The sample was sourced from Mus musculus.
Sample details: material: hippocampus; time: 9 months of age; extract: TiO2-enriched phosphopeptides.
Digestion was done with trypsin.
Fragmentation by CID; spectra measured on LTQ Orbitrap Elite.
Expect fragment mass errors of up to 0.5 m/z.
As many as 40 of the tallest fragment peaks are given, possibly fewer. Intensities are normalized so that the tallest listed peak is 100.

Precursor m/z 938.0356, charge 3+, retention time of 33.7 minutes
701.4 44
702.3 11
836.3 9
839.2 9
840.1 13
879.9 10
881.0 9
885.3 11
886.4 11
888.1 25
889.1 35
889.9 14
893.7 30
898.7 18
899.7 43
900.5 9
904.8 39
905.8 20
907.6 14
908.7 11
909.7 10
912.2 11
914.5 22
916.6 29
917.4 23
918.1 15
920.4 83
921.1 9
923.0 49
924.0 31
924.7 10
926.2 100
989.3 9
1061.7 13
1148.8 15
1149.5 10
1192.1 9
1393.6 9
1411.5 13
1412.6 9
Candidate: GGGGNSSSSGSGSGSGSGSPSTGSSGSSSS(+79.97)PGAR, 50%; alternatively GGGGNSSSSGSGSGSGSGSPSTGSSGSSS(+79.97)SPGAR, 15%; alternatively GGGGNSSSSGSGSGSGSGSPSTGSSGSS(+79.97)SSPGAR, 10%; alternatively GGGGNSSSSGSGSGSGSGSPSTGSSGS(+79.97)SSSPGAR, 10%; alternatively something else, 15%
The doubt is over which residue is modified.
Protein match: Aspartyl/asparaginyl beta-hydroxylase (Asph, Q8BSY0)
Position in protein: 9-42
Organism: Mus musculus
Ion assignments (first sequence):
mz,ion
701.4,y15++
840.1,y20-H3PO4++ or b22-H2O++
885.3,y9
889.1,y20++
912.2,y22-H3PO4++ or b24-H2O++
921.1,b24++
989.3,y23++
1061.7,y25++
1148.8,y27++
1192.1,y28++
1411.5,b19
1412.6,b19 13C